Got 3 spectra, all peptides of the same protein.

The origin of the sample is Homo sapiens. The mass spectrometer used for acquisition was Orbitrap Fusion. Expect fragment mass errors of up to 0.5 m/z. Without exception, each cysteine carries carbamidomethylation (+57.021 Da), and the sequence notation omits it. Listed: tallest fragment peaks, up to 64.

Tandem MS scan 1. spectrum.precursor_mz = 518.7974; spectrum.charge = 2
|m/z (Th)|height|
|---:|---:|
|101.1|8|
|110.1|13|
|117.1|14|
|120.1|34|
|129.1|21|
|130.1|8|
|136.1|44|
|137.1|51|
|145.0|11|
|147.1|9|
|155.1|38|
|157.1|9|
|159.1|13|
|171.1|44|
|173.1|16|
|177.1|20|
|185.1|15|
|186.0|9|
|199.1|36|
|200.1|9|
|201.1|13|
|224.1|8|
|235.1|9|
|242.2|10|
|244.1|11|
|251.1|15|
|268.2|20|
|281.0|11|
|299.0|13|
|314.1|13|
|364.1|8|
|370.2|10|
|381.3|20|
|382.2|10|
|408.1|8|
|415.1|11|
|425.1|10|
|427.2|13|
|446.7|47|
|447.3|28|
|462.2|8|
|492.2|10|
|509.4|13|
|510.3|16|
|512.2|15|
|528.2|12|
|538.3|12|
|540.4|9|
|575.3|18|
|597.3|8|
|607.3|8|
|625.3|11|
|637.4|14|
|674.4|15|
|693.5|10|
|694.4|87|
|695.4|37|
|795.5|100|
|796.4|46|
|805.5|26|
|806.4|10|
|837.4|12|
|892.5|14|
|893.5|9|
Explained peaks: y1 +K(+8) 155.1; y2 +L 268.2; y3 +L 381.3; y4 +Q 509.4; y6 +GA 637.4; y7 +G 694.4; y8 +T 795.5; y9 +P 892.5; y9^2+ 446.7; b2 +GS 145.0; b3 +P 242.2; b7 528.2; y1-H2O 137.1; b3-H2O 224.1; a2 117.1; y7 isotope 695.4; y8 isotope 796.4; y9 isotope 893.5
ID: GSPTGGAQLLK(+8)
P(correct): 0.99

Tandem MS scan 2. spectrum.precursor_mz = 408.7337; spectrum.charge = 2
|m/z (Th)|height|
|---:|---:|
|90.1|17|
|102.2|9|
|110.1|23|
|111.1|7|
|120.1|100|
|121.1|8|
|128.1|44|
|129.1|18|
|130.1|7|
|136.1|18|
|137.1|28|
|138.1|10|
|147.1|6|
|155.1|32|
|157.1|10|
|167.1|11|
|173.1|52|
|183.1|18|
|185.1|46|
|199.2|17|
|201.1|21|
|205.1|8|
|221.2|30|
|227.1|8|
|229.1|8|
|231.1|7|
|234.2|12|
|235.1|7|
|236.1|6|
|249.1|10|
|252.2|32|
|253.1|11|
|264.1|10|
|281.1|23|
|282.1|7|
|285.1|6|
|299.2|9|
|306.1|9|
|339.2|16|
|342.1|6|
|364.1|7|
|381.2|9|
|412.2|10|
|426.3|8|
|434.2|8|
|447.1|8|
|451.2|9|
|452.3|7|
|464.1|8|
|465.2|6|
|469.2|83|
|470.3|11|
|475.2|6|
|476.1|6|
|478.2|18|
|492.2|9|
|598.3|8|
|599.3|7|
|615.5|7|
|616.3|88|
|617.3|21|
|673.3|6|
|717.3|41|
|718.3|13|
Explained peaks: y1 +R(+10) 185.1; y2 +N 299.2; y3 +L 412.2; y4 +G 469.2; y5 +F 616.3; y6 +T 717.3; b2 +VT 201.1; y1-H2O 167.1; y2-H2O 281.1; b2-H2O 183.1; a2 173.1; F immonium 120.1; y4 isotope 470.3; y5 isotope 617.3; y6 isotope 718.3
ID: VTFGLNR(+10)
P(correct): 0.99

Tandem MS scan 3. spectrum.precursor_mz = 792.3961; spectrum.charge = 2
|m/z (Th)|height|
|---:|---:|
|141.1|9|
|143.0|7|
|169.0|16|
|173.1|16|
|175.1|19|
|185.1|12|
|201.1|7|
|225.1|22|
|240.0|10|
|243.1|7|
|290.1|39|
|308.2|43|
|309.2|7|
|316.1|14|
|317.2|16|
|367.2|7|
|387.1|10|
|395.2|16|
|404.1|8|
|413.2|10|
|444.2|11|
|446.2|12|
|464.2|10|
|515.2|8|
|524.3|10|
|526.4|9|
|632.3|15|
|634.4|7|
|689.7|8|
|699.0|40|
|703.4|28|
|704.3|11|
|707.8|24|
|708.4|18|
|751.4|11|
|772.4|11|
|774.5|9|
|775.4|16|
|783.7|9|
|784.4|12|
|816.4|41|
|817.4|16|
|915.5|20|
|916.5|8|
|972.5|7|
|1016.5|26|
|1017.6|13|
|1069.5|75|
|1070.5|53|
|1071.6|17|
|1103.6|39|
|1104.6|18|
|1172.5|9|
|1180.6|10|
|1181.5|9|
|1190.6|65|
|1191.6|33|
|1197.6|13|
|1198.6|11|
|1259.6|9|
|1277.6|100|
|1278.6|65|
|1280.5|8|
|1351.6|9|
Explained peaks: y1 +R(+10) 185.1; y6 772.4; y8 +AE 972.5; y9 +P 1069.5; y10 +Q 1197.6; y12^2+ +AM(ox) 708.4; b2 +AP 169.0; b3 +A 240.0; b4 +M(ox) 387.1; b5 +Q 515.2; y3-NH3 367.2; y10-NH3 1180.6; a2 141.1; prec-H2O^2+ 783.7; y9 isotope 1070.5; y10-NH3 isotope 1181.5; y10 isotope 1198.6
ID: APAM(ox)QPAEIQFAQR(+10)
P(correct): 0.99

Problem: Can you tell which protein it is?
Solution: Ribosomal RNA processing protein 1 homolog B (RRP1B, Q14684).

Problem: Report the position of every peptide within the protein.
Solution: APAMQPAEIQFAQR (2-15), GSPTGGAQLLK (512-522), VTFGLNR (684-690).

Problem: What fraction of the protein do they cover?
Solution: Coverage: 32 of 758 residues, 4%.